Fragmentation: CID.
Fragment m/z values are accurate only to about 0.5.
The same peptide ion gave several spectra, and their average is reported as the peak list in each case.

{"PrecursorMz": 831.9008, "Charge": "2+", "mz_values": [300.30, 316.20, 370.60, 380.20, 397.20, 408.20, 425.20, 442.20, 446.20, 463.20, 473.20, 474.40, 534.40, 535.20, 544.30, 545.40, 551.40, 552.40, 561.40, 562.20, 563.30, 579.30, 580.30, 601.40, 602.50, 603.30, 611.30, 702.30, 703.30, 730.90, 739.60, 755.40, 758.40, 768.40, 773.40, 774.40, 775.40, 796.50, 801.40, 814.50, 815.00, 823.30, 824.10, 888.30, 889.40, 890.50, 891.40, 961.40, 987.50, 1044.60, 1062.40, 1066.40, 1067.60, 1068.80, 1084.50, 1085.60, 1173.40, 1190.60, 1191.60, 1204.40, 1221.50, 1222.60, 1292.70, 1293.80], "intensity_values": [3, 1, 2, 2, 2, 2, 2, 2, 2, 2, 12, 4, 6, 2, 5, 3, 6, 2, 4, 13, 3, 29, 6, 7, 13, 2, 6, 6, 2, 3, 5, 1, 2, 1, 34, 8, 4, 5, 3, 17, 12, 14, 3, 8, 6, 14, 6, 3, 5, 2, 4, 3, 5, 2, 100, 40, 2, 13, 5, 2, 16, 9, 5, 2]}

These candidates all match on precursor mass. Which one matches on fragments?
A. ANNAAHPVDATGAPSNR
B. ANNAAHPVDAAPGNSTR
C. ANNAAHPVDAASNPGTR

ANNAAHPVDATGAPSNR, candidate A. Tally of matched b and y ions: 22 for A, 18 for B and 18 for C.

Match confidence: 0.99
Ion assignments: [(300.30, "b3"), (425.20, "b5-17"), (442.20, "b5"), (473.20, "y4"), (474.40, "y4 iso1"), (544.30, "y5"), (561.40, "b6-18"), (562.20, "b6-17"), (563.30, "b6-17 iso1"), (579.30, "b6"), (580.30, "b6 iso1"), (601.40, "y6"), (602.50, "y12-18^2"), (611.30, "y12^2"), (702.30, "y7"), (703.30, "y7 iso1"), (755.40, "y8-18"), (773.40, "y8"), (774.40, "y8 iso1"), (796.50, "y16^2"), (888.30, "y9"), (890.50, "b9"), (891.40, "b9 iso1"), (961.40, "b10"), (987.50, "y10"), (1044.60, "b11-18"), (1062.40, "b11"), (1066.40, "y11-18"), (1067.60, "y11-17"), (1084.50, "y11"), (1085.60, "y11 iso1"), (1190.60, "b13"), (1191.60, "b13 iso1"), (1221.50, "y12"), (1222.60, "y12 iso1"), (1292.70, "y13"), (1293.80, "y13 iso1")]